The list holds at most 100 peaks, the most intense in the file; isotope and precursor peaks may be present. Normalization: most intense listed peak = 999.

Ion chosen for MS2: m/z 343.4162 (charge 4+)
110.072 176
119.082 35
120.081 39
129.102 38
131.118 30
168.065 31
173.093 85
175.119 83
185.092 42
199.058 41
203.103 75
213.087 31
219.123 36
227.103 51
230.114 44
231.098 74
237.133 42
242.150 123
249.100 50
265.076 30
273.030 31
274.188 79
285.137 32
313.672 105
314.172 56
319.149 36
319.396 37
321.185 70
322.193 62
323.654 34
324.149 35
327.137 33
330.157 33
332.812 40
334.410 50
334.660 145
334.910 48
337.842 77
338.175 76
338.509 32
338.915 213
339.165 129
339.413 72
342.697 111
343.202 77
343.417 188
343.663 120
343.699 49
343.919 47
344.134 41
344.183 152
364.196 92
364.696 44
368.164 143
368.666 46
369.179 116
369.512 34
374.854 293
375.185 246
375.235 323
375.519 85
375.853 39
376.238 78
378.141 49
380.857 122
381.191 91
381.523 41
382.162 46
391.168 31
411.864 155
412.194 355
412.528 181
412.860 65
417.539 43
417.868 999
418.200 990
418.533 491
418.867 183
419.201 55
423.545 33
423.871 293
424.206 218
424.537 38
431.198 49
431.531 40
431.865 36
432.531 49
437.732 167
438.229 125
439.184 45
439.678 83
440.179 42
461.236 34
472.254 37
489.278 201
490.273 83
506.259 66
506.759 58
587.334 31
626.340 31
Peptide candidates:
1. TQ[+0.9840]EHFTHNTVR, probable
2. TQEHFTHNTVR at M+1, outside chance
The 1 Da shift has two readings: isotope or deamidation.
Precursor error: -1.3 ppm
Explained intensity: 33%
Neutral mass: 1369.636 Da
Order not shown by the fragments: none
Assignments, taking the likeliest candidate: 110.072 is H immonium, 120.081 is F immonium, 175.119 is y1, 203.103 is a2, 213.087 is b2-H2O, 231.098 is b2, 274.188 is y2, 313.672 is y5(2+), 314.172 is y5(2+) iso1, 332.812 is b8(3+), 337.842 is y8(3+), 338.175 is y8(3+) iso1, 338.509 is y8(3+) iso2, 338.915 is prec-H2O(4+), 339.165 is prec-NH3(4+), 339.413 is prec-NH3(4+) iso1, 343.417 is prec(4+), 364.196 is y6(2+), 364.696 is y6(2+) iso1, 375.235 is y3, 376.238 is y3 iso1, 380.857 is y9(3+), 381.191 is y9(3+) iso1, 381.523 is y9(3+) iso2, 423.871 is y10(3+), 424.206 is y10(3+) iso1, 424.537 is y10(3+) iso2, 437.732 is y7(2+), 438.229 is y7(2+) iso1, 472.254 is y4-NH3, 489.278 is y4, 506.259 is y8(2+), 506.759 is y8(2+) iso1, 626.340 is y5

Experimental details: The specimen is from Homo sapiens. Digestion enzyme: trypsin. Peptides were fragmented with HCD.